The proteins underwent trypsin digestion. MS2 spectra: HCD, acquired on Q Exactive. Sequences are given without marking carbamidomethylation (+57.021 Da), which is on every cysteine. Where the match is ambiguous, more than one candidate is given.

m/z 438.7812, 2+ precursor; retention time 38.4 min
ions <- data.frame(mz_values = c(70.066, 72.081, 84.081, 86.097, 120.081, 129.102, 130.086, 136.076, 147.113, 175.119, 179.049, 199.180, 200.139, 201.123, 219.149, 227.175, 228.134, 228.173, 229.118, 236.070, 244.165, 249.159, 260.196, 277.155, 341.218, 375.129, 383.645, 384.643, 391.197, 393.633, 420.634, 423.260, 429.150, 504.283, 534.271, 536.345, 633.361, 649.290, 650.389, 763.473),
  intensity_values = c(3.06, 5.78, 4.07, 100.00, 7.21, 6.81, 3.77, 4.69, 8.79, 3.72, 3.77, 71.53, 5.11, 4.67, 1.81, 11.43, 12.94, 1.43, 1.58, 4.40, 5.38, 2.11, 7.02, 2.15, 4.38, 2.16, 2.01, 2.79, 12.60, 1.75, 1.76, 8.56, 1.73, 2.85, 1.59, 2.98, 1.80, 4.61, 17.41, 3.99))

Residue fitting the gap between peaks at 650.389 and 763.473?
They sit 113.084 apart, and that matches leucine or isoleucine (L/I) (residue mass 113.084).

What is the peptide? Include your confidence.
LINIYIK
Reliability: 98%
Runners-up: none in contention

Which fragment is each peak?
147.113 y1+ +K; 260.196 y2+ +I; 423.260 y3+ +Y; 536.345 y4+ +I; 650.389 y5+ +N; 763.473 y6+ +I; 227.175 b2+ +LI; 341.218 b3+ +N; 129.102 y1-H2O+; 130.086 y1-NH3+; 633.361 y5-NH3+; 199.180 a2+; 200.139 internal IN-CO; 228.134 internal IN; 249.159 internal IY-CO; 277.155 internal IY; 391.197 internal NIY; 504.283 internal INIY; 84.081 imm(K-NH3); 86.097 imm(L/I); 136.076 imm(Y)